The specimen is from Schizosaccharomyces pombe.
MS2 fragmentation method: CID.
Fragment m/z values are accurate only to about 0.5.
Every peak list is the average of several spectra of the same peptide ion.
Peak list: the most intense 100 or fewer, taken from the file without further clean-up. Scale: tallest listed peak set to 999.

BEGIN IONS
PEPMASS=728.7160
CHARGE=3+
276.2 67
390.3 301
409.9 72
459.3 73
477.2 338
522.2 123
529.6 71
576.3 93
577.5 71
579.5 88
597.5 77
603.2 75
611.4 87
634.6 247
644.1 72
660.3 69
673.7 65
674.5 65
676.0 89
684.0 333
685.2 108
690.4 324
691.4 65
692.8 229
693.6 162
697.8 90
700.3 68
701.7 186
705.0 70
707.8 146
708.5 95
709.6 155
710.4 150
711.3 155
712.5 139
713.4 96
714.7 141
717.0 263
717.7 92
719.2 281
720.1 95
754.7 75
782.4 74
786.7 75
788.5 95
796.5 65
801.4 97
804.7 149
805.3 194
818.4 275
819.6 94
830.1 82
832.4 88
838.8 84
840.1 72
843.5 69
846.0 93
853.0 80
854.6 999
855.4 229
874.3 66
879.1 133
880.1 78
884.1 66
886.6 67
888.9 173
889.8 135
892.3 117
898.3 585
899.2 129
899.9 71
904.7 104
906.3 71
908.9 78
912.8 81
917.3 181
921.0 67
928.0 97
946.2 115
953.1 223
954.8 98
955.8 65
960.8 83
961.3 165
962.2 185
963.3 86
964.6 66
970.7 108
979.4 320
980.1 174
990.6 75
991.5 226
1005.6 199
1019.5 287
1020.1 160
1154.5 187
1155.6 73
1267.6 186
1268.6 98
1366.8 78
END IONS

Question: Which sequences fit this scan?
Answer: LLGEGGFAFVYLVQNVSNEK (99%)

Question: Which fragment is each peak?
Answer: 276.2: y2; 390.3: y3; 409.9: y7²⁺; 477.2: y4; 576.3: y5; 597.5: y10²⁺; 634.6: b12²⁺; 684.0: b13²⁺; 690.4: y6; 691.4: y6+i; 801.4: y7-NH3; 805.3: b15²⁺; 818.4: y7; 819.6: y7+i; 854.6: b16²⁺; 886.6: y16²⁺; 892.3: b9; 898.3: b17²⁺; 917.3: y8; 946.2: b18-H2O²⁺; 979.4: y18²⁺; 991.5: b10; 1019.5: b19²⁺; 1154.5: b11; 1155.6: b11+i; 1267.6: b12; 1268.6: b12+i; 1366.8: b13

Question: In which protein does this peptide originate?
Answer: Serine/threonine-protein kinase ppk13 (ppk13, Q10078), residues 37 to 56.